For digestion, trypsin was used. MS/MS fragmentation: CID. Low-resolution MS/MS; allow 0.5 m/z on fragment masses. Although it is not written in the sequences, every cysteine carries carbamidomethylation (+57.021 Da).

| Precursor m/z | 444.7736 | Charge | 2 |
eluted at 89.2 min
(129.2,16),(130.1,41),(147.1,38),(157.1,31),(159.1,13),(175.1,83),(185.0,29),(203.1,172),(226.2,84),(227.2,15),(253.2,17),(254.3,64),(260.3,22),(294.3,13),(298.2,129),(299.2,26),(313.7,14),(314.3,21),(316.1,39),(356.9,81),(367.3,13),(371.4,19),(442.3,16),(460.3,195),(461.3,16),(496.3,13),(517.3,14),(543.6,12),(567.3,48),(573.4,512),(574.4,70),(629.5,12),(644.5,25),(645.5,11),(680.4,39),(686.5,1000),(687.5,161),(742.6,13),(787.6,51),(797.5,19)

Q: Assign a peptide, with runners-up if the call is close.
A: TTLIEALK
Assignment confidence: confident
Also possible: n/a

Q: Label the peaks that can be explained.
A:
ion	m/z
y(1)-NH3	130.1
y(1)	147.1
a(2)	175.1
b(2)-H2O	185.0
b(2)	203.1
y(2)	260.3
b(3)-H2O	298.2
y(3)-NH3	314.3
y(4)	460.3
y(4) M+1	461.3
y(5)	573.4
y(5) M+1	574.4
y(6)	686.5
y(6) M+1	687.5
y(7)	787.6

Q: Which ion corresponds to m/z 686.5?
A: m/z 686.5 is due to y(6), that is, the last 6 residues (LIEALK), charge 1+.

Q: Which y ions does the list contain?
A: y1, y2, y4, y5, y6 and y7.